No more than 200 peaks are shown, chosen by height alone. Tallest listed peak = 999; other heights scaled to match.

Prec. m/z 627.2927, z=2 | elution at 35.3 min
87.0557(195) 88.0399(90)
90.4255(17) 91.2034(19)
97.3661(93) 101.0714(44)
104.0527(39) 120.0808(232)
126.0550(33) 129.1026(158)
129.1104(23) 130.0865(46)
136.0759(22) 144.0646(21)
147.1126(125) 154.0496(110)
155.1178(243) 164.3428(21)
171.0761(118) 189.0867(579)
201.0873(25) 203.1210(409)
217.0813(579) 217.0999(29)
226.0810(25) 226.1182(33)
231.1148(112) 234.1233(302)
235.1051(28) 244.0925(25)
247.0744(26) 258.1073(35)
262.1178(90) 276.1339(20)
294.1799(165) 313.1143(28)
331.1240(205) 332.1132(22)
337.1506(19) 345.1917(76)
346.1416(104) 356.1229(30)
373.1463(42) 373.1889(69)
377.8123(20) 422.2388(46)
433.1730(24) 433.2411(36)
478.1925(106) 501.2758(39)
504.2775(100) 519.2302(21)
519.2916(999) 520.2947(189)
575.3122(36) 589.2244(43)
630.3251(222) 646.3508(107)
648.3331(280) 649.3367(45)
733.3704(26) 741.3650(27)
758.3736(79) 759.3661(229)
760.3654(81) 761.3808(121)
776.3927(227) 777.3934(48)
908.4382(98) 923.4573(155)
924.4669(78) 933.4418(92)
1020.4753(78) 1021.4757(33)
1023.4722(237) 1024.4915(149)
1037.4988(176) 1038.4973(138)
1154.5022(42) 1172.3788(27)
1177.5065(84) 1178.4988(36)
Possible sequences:
  VMDFDAAASAQK (99%)
Mods: none | Formula: C53H84N14O19S | Theoretical neutral mass: 1252.5758 Da | Error: -3.9 ppm | Bonds covered: 9 of 11 | Protein match: AMP-dependent synthetase and ligase (Pden_2005, A1B3K3) | Residues: 194-205 | Precursor neutral mass: 1252.571 Da | Order not shown by the fragments: S9-Q11
Assignments: 147.1126 = y1, 433.2411 = y4, 504.2775 = y5, 575.3122 = y6, 646.3508 = y7, 761.3808 = y8, 908.4382 = y9, 1023.4722 = y10, 1154.5022 = y11, 231.1148 = b2, 346.1416 = b3, 129.1026 = y1-H2O, 130.0865 = y1-NH3, 203.1210 = a2, 258.1073 = int DAA, 88.0399 = D immonium, 101.0714 = Q immonium, 104.0527 = M immonium, 120.0808 = F immonium

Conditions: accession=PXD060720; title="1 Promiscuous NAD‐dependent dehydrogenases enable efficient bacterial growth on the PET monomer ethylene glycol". The sample was obtained from Paracoccus denitrificans SD1. Proteins were cut into peptides with trypsin. MS instrument: Orbitrap Exploris 480 | fragmentation: HCD.